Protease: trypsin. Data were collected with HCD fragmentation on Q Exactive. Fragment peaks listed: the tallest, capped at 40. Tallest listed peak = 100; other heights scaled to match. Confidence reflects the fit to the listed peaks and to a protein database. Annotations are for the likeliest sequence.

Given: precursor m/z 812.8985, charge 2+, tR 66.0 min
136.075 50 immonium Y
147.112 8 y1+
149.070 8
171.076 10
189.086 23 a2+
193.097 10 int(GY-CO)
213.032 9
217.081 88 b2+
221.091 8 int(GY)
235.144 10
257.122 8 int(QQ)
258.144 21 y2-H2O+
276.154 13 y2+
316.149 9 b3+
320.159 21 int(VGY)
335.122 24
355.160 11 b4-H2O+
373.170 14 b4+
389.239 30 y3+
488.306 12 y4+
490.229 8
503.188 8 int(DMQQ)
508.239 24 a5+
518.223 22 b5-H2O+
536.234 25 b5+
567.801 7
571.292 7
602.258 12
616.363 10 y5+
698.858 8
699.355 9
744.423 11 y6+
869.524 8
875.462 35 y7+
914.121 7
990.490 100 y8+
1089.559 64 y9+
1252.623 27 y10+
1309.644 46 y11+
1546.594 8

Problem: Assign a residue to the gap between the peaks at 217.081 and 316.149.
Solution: Observed 99.068, residue mass 99.068, matched to valine (V).

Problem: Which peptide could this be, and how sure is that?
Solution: TDVGYVDMQQVIEK
Probability correct: 99%
Runners-up: -

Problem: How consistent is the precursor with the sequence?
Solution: The error is +0.6 ppm, given a calculated m/z of 812.8980.

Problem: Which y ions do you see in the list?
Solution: y1, y2, y3, y4, y5, y6, y7, y8, y9, y10 and y11.